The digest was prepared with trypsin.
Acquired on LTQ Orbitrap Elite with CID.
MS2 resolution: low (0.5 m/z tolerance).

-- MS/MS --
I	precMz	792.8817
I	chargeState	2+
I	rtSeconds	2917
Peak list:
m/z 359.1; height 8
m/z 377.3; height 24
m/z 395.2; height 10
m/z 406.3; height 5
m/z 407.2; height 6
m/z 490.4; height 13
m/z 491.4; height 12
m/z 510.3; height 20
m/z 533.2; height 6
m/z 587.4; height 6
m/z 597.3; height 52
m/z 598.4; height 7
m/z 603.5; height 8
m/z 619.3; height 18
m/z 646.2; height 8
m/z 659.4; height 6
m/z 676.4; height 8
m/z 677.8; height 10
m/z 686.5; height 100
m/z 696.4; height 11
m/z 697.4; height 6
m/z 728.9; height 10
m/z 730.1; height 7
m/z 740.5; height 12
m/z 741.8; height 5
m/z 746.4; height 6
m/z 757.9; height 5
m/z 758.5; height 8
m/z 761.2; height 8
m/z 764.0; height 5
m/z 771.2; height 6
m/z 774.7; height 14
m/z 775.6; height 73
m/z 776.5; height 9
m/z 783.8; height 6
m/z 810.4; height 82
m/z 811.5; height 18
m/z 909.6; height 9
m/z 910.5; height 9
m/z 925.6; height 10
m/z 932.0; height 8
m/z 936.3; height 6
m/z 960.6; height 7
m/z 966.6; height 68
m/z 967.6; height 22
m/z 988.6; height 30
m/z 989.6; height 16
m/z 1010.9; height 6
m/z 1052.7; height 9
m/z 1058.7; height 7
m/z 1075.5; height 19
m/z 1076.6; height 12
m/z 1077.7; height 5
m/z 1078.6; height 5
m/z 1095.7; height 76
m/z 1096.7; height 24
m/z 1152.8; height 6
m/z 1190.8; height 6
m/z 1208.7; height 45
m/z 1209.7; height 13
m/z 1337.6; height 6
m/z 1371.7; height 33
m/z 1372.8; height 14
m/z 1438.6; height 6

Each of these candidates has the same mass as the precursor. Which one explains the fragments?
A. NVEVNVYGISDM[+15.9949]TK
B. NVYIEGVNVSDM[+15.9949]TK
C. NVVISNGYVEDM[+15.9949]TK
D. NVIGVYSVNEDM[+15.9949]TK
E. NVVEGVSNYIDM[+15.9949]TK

The answer is B, NVYIEGVNVSDM[+15.9949]TK.

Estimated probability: 99%
Annotated peaks:
359.1 b_3-H2O
377.3 b_3
395.2 y_3
490.4 b_4
510.3 y_4
597.3 y_5
598.4 y_5 M+1
619.3 b_5
659.4 b_6-NH3
676.4 b_6
686.5 y_12++
696.4 y_6
697.4 y_6 M+1
758.5 b_7-NH3
775.6 b_7
776.5 b_7 M+1
810.4 y_7
811.5 y_7 M+1
909.6 y_8
960.6 a_9
966.6 y_9
967.6 y_9 M+1
988.6 b_9
989.6 b_9 M+1
1058.7 b_10-NH3
1075.5 b_10
1076.6 b_10 M+1
1095.7 y_10
1096.7 y_10 M+1
1208.7 y_11
1209.7 y_11 M+1
1337.6 b_12
1371.7 y_12
1372.8 y_12 M+1
1438.6 b_13